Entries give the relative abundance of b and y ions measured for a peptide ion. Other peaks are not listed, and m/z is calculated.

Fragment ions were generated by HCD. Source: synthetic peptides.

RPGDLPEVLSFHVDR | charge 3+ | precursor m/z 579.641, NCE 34
175.119	23	y(1)
254.161	1	b(2)
263.640	25	y(4)^2
270.150	1	b(5)^2
290.146	6	y(2)
318.677	8	b(6)^2
337.174	11	y(5)^2
380.690	15	y(6)^2
383.198	8	b(7)^2
389.214	18	y(3)
426.210	27	b(4)
432.732	9	b(8)^2
437.233	12	y(7)^2
486.767	4	y(8)^2
489.274	3	b(9)^2
526.273	34	y(4)
532.790	1	b(10)^2
539.294	43	b(5)
599.814	4	y(10)^2
673.342	28	y(5)
760.374	79	y(6)
765.389	100	b(7)
781.902	1	b(14)^2
790.907	1	y(14)^2
864.457	45	b(8)
873.458	39	y(7)
972.526	10	y(8)
977.541	6	b(9)
1064.573	6	b(10)
1101.569	4	y(9)
1198.621	3	y(10)
1211.642	5	b(11)

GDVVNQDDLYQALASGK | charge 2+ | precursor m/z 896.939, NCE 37
147.113	13	y(1)
173.056	11	b(2)
204.134	32	y(2)
272.124	100	b(3)
291.166	69	y(3)
362.203	70	y(4)
371.193	10	b(4)
475.287	38	y(5)
485.235	3	b(5)
546.325	44	y(6)
613.294	2	b(6)
674.383	19	y(7)
837.446	22	y(8)
843.348	1	b(8)
950.531	7	y(9)
956.432	1	b(9)
1065.557	7	y(10)
1180.584	10	y(11)
1308.643	3	y(12)
1422.686	5	y(13)
1521.754	1	y(14)

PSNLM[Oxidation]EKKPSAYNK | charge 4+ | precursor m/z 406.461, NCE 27
147.113	18	y(1)
185.092	11	b(2)
261.156	15	y(2)
299.135	25	b(3)
340.174	30	y(6)^2
404.222	5	y(7)^2
412.219	33	b(4)
424.219	22	y(3)
442.236	10	y(11)^3
468.269	11	y(8)^2
472.747	9	b(8)^2
480.250	14	y(12)^3
492.910	8	b(13)^3
495.256	17	y(4)
509.261	100	y(13)^3
532.790	14	y(9)^2
582.288	18	y(5)
606.308	12	y(10)^2
662.850	17	y(11)^2
679.341	30	y(6)
681.840	7	b(12)^2
719.872	7	y(12)^2

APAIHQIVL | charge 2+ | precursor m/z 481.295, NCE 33
132.102	36	y(1)
169.097	25	b(2)
231.170	39	y(2)
240.134	6	b(3)
309.672	64	b(6)^2
353.218	5	b(4)
366.214	25	b(7)^2
415.748	3	b(8)^2
445.777	3	y(8)^2
490.277	26	b(5)
609.372	6	y(5)
618.336	100	b(6)
731.420	80	b(7)
793.493	6	y(7)
830.488	15	b(8)
890.546	4	y(8)

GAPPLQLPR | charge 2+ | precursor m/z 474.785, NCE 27
129.066	1	b(2)
175.119	1	y(1)
226.119	1	b(3)
272.172	1	y(2)
313.703	1	y(5)^2
323.171	1	b(4)
362.229	6	y(6)^2
385.256	1	y(3)
410.756	100	y(7)^2
436.255	1	b(5)
446.274	1	y(8)^2
513.314	1	y(4)
564.314	1	b(6)
626.398	1	y(5)
677.398	1	b(7)
723.451	11	y(6)
820.504	3	y(7)

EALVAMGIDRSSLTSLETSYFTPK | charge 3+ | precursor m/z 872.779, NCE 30
147.113	14	y(1)
201.087	60	b(2)
244.166	79	y(2)
314.171	69	b(3)
345.213	30	y(3)
413.239	21	b(4)
484.277	10	b(5)
492.282	10	y(4)
655.345	13	y(5)
742.377	14	y(6)
843.425	30	y(7)
916.457	13	y(16)^2
972.467	33	y(8)
972.999	10	y(17)^2
1001.510	52	y(18)^2
1067.030	50	y(19)^2
1085.551	22	y(9)
1102.549	100	y(20)^2
1143.583	15	b(11)
1152.083	30	y(21)^2
1172.583	18	y(10)
1273.631	11	y(11)